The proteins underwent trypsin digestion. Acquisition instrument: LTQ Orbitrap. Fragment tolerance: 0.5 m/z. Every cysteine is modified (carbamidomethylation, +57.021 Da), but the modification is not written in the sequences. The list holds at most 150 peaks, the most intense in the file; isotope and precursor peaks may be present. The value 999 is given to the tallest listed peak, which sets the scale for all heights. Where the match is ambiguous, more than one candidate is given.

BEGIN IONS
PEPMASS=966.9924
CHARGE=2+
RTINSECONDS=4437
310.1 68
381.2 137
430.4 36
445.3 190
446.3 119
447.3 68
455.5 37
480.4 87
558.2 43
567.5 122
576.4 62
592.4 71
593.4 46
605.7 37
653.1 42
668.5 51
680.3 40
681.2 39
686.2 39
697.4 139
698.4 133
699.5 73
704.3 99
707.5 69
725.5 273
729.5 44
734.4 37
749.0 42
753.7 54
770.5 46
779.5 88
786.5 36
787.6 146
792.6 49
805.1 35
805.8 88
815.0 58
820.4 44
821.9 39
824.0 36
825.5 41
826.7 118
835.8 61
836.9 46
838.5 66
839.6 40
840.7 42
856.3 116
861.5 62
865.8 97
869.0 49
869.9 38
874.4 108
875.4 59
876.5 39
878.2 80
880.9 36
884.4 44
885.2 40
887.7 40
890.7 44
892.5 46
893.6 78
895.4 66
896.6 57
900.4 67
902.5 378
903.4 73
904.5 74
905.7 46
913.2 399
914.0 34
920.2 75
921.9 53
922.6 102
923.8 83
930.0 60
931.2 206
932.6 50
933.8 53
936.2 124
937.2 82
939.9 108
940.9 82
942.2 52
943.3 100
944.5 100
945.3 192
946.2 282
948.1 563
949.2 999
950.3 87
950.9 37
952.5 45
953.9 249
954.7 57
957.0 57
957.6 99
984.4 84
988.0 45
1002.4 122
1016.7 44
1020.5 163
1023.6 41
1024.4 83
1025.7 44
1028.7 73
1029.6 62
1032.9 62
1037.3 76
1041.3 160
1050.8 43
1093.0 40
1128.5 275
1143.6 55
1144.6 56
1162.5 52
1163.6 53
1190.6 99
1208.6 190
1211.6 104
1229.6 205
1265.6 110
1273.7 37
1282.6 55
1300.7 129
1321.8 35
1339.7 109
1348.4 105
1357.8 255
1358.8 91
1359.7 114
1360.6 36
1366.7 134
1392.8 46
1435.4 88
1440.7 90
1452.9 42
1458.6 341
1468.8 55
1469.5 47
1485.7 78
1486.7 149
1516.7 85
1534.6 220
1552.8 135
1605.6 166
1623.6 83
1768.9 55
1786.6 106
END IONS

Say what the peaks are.
y_2 +YK	310.1
y_3 +A	381.2
y_4 +V	480.4
y_6 +TS	668.5
y_8 +MG	856.3
y_9 +G	913.2
y_11 +SQ	1128.5
y_12 +T	1229.6
y_13 +A	1300.7
y_14 +G	1357.8
y_15 +T	1458.6
y_16^2 +V	779.5
b_5	576.4
b_7 +GA	704.3
b_9 +TS	892.5
b_10 +Q	1020.5
b_12 +GM	1208.6
b_13 +G	1265.6
b_14 +T	1366.7
b_16 +SV	1552.8
y_9-H2O	895.4
y_10-NH3	1024.4
y_12-H2O	1211.6
y_13-H2O	1282.6
y_15-H2O	1440.7
b_9-H2O	874.4
b_12-H2O	1190.6
b_18-H2O	1768.9
b_9-H2O isotope	875.4
y_14 isotope	1358.8

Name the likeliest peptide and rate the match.
VYLVTGATSQGMGTSVAYK (confidence 99%)

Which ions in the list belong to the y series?
y2, y3, y4, y6, y8, y9, y11, y12, y13, y14, y15 and y16.

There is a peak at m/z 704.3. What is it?
Assignment for m/z 704.3: b_7, i.e. the first 7 residues (VYLVTGA), charge 1+.

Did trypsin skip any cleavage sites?
Missed cleavages: none.